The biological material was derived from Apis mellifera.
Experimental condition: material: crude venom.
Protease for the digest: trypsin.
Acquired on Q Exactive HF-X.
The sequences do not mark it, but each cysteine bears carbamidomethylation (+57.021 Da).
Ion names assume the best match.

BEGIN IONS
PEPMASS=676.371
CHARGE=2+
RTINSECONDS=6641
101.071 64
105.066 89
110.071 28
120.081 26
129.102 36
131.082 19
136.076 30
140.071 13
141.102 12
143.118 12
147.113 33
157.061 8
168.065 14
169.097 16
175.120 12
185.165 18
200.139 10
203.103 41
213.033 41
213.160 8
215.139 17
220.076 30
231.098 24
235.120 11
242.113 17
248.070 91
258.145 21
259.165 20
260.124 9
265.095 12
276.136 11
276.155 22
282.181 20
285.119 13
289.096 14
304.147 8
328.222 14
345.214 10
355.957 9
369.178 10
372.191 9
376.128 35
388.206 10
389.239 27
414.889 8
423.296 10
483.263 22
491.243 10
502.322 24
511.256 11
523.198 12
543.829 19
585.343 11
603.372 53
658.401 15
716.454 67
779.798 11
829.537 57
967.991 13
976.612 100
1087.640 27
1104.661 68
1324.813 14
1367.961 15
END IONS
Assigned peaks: y1 +K (147.113), y2 +E (276.155), y3 +L (389.239), y4 +L (502.322), y5 +T (603.372), y6 +I (716.454), y7 +L (829.537), y8 +F (976.612), y9 +Q (1104.661), b2 +SC (248.070), b3 +Q (376.128), b4 +F (523.198), y1-H2O (129.102), y2-H2O (258.145), y9-NH3 (1087.640), y9-H2O 2+ (543.829), a2 (220.076), int(IT) (215.139), int(QF) (276.136), int(CQ) (289.096), int(LIT) (328.222), imm. Q (101.071), imm. F (120.081)
Possible identities:
* SCQFLITLLEK (prob. 99%)
Modified residues: only the fixed ones
Molecular formula: C61H102N14O18S
Calculated mass: 1350.7217 Da
Share of listed intensity explained: 56%
Backbone bonds with an ion: 9 of 10
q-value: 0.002
From protein: CLIP domain-containing serine protease (550671, A0A7M7GM85)
Position in protein: 40-50
Protein's organism: Apis mellifera
Order taken from the database: S1-C2